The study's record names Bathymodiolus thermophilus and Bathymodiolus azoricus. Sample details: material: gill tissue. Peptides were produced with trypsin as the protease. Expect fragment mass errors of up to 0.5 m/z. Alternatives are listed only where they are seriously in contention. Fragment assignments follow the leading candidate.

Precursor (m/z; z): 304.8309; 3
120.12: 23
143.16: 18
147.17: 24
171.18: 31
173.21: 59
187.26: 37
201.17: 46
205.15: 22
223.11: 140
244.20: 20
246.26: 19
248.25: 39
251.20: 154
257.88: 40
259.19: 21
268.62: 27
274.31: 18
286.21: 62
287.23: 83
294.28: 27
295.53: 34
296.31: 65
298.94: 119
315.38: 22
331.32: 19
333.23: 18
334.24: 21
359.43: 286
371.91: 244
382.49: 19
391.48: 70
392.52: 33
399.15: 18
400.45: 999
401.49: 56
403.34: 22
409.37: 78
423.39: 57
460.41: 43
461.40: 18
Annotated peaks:
y1	147.17
b2	171.18
y2	248.25
y4²⁺	257.88
precursor-H2O³⁺	298.94
y5²⁺	315.38
y6²⁺	371.91
y7²⁺	400.45
Putative peptide: LGLDHETK
Estimated probability: 0.99
Next best: none in contention
Mods: none; Molecular formula: C39H65N11O14; Monoisotopic mass: 911.4712 Da; Error: -0.4 ppm; Explained intensity: 48%; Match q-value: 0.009; Observed mass: 911.471 Da